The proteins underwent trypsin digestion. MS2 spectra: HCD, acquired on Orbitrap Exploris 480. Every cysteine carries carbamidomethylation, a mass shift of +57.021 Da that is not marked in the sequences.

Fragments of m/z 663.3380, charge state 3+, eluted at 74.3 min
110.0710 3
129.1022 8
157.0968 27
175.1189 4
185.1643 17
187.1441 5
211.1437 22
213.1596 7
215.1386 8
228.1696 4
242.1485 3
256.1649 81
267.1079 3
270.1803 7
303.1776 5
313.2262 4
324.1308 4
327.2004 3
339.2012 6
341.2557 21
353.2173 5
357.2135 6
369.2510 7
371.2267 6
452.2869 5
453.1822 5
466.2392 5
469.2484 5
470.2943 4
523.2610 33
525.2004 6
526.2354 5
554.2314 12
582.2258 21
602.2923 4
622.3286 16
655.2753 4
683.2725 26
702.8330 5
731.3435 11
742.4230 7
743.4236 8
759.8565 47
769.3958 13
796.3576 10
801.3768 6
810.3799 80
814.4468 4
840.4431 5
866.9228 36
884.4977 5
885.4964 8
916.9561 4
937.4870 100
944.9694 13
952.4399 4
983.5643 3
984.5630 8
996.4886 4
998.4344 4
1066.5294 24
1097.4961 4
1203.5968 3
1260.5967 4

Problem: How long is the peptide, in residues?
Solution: It contains 21 residues.

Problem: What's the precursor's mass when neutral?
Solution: From (m/z − 1.00728) × 3 we get 1986.992 Da.

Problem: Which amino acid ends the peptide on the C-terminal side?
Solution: Arginine, R.

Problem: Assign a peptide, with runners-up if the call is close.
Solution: VGVITGGGSGHEPAFVGYAGR, 0.99

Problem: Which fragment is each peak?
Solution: 110.0710 [immonium H] | 129.1022 [a2] | 157.0968 [b2] | 175.1189 [y1] | 185.1643 [internal VI-CO] | 187.1441 [internal IT-CO] | 213.1596 [internal VI] | 215.1386 [internal IT] | 228.1696 [a3] | 256.1649 [b3] | 267.1079 [internal HE] | 270.1803 [internal GVI] | 303.1776 [y3] | 324.1308 [internal GHE] | 341.2557 [a4] | 369.2510 [b4] | 371.2267 [internal GVIT] | 452.2869 [b5-H2O] | 466.2392 [y4] | 469.2484 [y9++] | 470.2943 [b5] | 523.2610 [y5] | 602.2923 [y11++] | 622.3286 [y6] | 702.8330 [y14++] | 731.3435 [y15++] | 759.8565 [y16++] | 769.3958 [y7] | 801.3768 [y17-H2O++] | 810.3799 [y17++] | 840.4431 [y8] | 866.9228 [y18++] | 937.4870 [y9] | 944.9694 [y20++] | 1066.5294 [y10] | 1203.5968 [y11] | 1260.5967 [y12]
Probably mixed in: IAGVVAAPASQLAR (2+, m/z 662.39): 242.1485 [b3] | 742.4230 [y7] | 884.4977 [y9] | 983.5643 [y10]